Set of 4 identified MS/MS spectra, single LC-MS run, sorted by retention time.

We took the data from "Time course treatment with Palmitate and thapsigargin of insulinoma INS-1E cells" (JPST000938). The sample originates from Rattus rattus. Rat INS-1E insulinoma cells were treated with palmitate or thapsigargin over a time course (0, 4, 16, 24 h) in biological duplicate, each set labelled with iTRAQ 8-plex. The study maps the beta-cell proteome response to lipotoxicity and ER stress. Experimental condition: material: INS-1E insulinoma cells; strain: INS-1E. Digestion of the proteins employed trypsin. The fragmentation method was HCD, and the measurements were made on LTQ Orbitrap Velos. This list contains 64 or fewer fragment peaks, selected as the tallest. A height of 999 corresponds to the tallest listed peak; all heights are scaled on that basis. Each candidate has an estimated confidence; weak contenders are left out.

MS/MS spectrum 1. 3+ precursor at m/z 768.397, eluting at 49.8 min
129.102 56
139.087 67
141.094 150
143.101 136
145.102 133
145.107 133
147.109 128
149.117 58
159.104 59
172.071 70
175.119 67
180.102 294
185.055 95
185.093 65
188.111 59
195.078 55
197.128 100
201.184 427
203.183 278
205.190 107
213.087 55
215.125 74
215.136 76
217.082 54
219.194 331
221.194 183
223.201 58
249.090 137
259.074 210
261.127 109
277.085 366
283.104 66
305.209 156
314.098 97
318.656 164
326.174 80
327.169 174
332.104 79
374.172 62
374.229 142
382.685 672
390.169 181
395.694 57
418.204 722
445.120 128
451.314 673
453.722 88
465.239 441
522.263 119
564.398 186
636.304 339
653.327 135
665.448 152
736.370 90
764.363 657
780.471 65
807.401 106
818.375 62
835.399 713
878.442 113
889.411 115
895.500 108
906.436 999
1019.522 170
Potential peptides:
1. (itraq8)-C(cam)GNQAAIM(ox)ELDDTLK(itraq8) (99%)
Peak annotations: 305.21 = whole tag, 314.10 = int DDT-H2O, 332.10 = int DDT, 390.17 = int IM(ox)E, 451.31 = y1, 465.24 = b1, 522.26 = b2, 564.40 = y2, 636.30 = b3, 665.45 = y3, 736.37 = a4, 764.36 = b4, 780.47 = y4, 807.40 = a5, 818.38 = b5-NH3, 835.40 = b5, 878.44 = a6, 889.41 = b6-NH3, 895.50 = y5, 906.44 = b6, 1019.52 = b7

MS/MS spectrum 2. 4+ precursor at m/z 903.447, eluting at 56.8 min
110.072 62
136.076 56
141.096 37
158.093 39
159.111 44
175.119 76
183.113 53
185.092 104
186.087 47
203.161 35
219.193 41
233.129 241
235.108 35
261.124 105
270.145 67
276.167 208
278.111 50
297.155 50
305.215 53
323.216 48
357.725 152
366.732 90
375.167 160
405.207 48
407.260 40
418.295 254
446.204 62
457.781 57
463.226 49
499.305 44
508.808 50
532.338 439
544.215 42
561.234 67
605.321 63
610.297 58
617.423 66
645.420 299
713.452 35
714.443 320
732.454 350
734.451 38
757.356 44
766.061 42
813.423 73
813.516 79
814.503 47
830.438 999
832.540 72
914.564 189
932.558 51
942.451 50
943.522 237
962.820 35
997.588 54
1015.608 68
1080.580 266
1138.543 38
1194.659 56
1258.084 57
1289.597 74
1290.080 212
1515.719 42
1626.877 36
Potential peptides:
1. (itraq8)-LNLSVTTPYNADFDGDEM(ox)NLHLPQSLETR (90%)
Peak annotations: 110.07 = Imm-H, 136.08 = Imm-Y, 158.09 = y1-NH3, 175.12 = y1, 186.09 = int NA, 233.13 = int PY-CO, 261.12 = int PY, 276.17 = y2, 278.11 = int YN, 305.22 = whole tag, 375.17 = int PYN, 405.21 = y3, 418.30 = b1, 446.20 = int PYNA, 532.34 = b2, 561.23 = int PYNAD, 605.32 = y5, 617.42 = a3, 645.42 = b3, 714.44 = b4-H2O, 732.45 = b4, 813.42 = y7-NH3, 813.52 = b5-H2O, 814.50 = b5-NH3, 830.44 = y7, 914.56 = b6-H2O, 932.56 = b6, 943.52 = y8, 1015.61 = b7-H2O, 1080.58 = y9, 1289.60 = y22 2+, 1290.08 = y22 2+ isotope

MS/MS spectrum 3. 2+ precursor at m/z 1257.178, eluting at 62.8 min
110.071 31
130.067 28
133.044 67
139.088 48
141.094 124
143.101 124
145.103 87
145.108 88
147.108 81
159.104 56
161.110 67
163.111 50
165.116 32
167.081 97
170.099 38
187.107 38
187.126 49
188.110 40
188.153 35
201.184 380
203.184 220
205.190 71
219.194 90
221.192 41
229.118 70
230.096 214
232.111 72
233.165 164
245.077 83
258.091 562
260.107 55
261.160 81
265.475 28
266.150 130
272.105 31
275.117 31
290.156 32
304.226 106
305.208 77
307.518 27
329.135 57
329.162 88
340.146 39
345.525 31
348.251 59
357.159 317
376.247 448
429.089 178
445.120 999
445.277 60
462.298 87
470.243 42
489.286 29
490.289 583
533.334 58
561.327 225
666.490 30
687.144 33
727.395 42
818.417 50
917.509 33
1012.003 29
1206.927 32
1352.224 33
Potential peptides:
1. (itraq8)-ANAPC(cam)VIFIDELDSVGGK(itraq8) (90%)
Peak annotations: 133.04 = Imm-C(cam), 305.21 = whole tag, 348.25 = a1, 357.16 = int PC(cam)V, 376.25 = b1, 462.30 = a2, 470.24 = int PC(cam)VI, 490.29 = b2, 533.33 = a3, 561.33 = b3, 818.42 = b5

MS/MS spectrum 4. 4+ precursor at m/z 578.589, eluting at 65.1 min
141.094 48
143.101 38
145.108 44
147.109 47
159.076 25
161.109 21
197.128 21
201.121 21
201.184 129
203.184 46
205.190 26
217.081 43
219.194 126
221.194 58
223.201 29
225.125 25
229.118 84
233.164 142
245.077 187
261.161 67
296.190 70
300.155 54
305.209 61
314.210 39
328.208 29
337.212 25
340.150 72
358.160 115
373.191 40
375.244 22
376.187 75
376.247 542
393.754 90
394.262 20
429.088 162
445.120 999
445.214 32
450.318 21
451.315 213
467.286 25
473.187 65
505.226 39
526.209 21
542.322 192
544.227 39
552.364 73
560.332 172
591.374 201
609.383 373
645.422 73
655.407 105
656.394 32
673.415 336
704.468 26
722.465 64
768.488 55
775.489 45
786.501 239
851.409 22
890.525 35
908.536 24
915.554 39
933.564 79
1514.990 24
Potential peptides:
1. (itraq8)-APSIIFIDELDAIGTK(itraq8) (99%)
Peak annotations: 159.08 = int GT, 201.12 = int SI, 217.08 = int DE-CO, 229.12 = int ID, 233.16 = int IF-CO, 245.08 = int DE, 261.16 = int IF, 296.19 = y3-H2O 2+, 300.16 = int LDA, 305.21 = whole tag, 314.21 = int SII, 340.15 = int IDE-H2O, 358.16 = int IDE, 376.19 = int FID, 376.25 = b1, 451.32 = y1, 473.19 = int DELD, 505.23 = int FIDE, 542.32 = b3-H2O, 552.36 = y2, 560.33 = b3, 591.37 = y3-H2O, 609.38 = y3, 645.42 = a4, 655.41 = b4-H2O, 673.42 = b4, 704.47 = y4-H2O, 722.47 = y4, 768.49 = b5-H2O, 775.49 = y5-H2O, 786.50 = b5, 890.53 = y6-H2O, 908.54 = y6, 915.55 = b6-H2O, 933.56 = b6